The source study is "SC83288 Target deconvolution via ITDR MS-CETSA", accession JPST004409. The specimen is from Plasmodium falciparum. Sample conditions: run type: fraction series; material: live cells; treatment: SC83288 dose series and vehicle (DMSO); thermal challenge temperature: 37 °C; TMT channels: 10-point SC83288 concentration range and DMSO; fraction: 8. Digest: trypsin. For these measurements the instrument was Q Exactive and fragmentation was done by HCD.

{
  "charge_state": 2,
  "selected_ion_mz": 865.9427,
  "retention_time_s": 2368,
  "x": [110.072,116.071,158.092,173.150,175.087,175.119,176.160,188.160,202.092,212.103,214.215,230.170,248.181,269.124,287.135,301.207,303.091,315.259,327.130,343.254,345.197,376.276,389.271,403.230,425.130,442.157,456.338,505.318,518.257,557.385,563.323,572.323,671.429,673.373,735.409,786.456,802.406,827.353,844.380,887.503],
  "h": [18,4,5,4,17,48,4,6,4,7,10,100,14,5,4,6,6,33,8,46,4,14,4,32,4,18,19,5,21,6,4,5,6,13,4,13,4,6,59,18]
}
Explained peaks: 230.170 is cleaved tag; 844.380 is y7; 175.119 is y1; 343.254 is b1; 315.259 is a1; 403.230 is y3; 518.257 is y4; 456.338 is b2; 887.503 is b6; 442.157 is DPND internal; 327.130 is DPN internal; 212.103 is PN internal; 671.429 is b4; 827.353 is y7-17; 557.385 is b3; 158.092 is y1-17; 287.135 is y2-17
Leading candidate: (tmt)-ILTNTDPNDDVER (99%)
Elemental formula: C69[13C]4H120N19[15N]O28
Calculated monoisotopic mass: 1729.8685 Da
Mass error: +1.3 ppm
Bonds covered: 8 of 12
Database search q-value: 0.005
Protein: Glycophorin-binding protein 130 (GBP130, Q8I6U8)
Protein's organism: Plasmodium falciparum
Measured neutral mass: 1729.871 Da
Order taken from the database: T5-D6, P7-D9, V11-E12